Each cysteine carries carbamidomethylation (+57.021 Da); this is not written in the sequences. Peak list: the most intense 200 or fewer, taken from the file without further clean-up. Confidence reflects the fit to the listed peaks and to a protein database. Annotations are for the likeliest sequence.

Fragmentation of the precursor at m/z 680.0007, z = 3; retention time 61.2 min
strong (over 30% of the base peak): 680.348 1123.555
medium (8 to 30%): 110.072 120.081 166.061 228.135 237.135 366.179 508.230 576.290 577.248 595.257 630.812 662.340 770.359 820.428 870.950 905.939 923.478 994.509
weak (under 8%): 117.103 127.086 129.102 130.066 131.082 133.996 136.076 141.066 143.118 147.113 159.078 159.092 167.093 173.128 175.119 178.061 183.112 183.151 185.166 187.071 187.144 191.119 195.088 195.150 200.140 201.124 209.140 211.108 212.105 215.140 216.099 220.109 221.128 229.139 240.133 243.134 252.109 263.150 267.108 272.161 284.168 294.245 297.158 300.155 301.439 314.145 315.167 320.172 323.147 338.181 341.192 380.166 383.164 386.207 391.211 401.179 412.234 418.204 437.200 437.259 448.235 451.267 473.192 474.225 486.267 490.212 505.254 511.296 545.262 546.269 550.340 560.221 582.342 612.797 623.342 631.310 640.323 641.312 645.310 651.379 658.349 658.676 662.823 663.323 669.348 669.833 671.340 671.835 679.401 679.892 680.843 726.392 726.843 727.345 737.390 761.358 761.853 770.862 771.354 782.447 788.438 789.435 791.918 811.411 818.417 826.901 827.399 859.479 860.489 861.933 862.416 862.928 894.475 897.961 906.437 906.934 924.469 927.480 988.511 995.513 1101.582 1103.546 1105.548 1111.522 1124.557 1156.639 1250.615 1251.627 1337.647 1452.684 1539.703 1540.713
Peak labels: Imm-H at 110.072; Imm-F at 120.081; Imm-Y at 136.076; y1 at 175.119; a2 at 200.140; b2-NH3 at 211.108; b2 at 228.135; b2 M+1 at 229.139; internal-SAL at 272.161; b3-H2O at 297.158; b3 at 315.167; y2-H2O at 320.172; y2 at 338.181; b4 at 386.207; y3 at 437.259; internal-HTIV at 451.267; y4 at 550.340; y5 at 651.379; y12(2+) at 726.843; y12(2+) M+1 at 727.345; y13-H2O(2+) at 761.358; y13-H2O(2+) M+1 at 761.853; y13(2+) at 770.359; y13(2+) M+1 at 770.862; y6 at 788.438; y6 M+1 at 789.435; y14(2+) at 826.901; y14(2+) M+1 at 827.399; y7 at 859.479; y7 M+1 at 860.489; y15(2+) at 862.416; y16(2+) at 905.939; y16(2+) M+1 at 906.437; y16(2+) M+2 at 906.934; y8 at 988.511; y9 at 1103.546; y10 at 1250.615; y10 M+1 at 1251.627; y11 at 1337.647; y12 at 1452.684; y13 at 1539.703; y13 M+1 at 1540.713
Peptide: VQSALSDSFDEAHTIVYR
Confidence: almost certain, 99%
Other candidates: none in contention
PTMs: none
Chemical formula: C89H136N24O31
Monoisotopic mass: 2036.9803 Da
Intensity explained: 25%
Bonds covered: 16 of 17
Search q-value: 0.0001
From protein: glutathione transferase (gstt2, Q7SXG6)
Residues: 202-219
Taxon: Danio rerio
Measured neutral mass: 2036.980 Da
Stretches of unproven order: V1-Q2

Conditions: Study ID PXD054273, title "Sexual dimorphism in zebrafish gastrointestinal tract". The sample was prepared from Danio rerio. Recorded for this sample: material: gastrointestinal tract. The enzyme used for digestion was trypsin. Precursors were fragmented using HCD; instrument: Q Exactive HF.